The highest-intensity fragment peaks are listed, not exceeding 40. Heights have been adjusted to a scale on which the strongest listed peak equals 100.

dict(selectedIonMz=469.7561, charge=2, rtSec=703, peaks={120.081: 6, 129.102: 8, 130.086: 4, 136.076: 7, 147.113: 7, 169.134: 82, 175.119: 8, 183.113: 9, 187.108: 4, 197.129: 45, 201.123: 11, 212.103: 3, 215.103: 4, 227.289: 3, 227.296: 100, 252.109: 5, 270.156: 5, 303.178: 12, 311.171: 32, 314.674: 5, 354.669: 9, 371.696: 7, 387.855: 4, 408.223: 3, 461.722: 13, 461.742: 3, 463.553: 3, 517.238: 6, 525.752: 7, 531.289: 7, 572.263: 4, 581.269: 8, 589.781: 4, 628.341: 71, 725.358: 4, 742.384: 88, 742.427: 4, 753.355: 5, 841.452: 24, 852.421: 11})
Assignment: PVNPVEQR
Estimated confidence: 99%
Mods: none | Chemical formula: C40H67N13O13 | Calculated monoisotopic mass: 937.4981 Da | Matched intensity: 61% | Cleavages seen: 6 of 7 | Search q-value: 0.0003 | From protein: Complement C1r subcomponent (C1R, P00736)
Annotated peaks: {"742.384": "y6", "169.134": "a2", "628.341": "y5", "197.129": "b2", "311.171": "b3", "841.452": "y7", "303.178": "y2", "175.119": "y1", "531.289": "y4", "371.696": "y6++", "314.674": "y5++", "725.358": "y6-NH3", "408.223": "b4", "212.103": "int(NP)"}

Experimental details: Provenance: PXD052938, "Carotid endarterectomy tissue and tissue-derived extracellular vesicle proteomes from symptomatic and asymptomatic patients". Organism: Homo sapiens. Peptides were produced with trypsin as the protease. MS2 spectra: HCD, acquired on Orbitrap Exploris 480.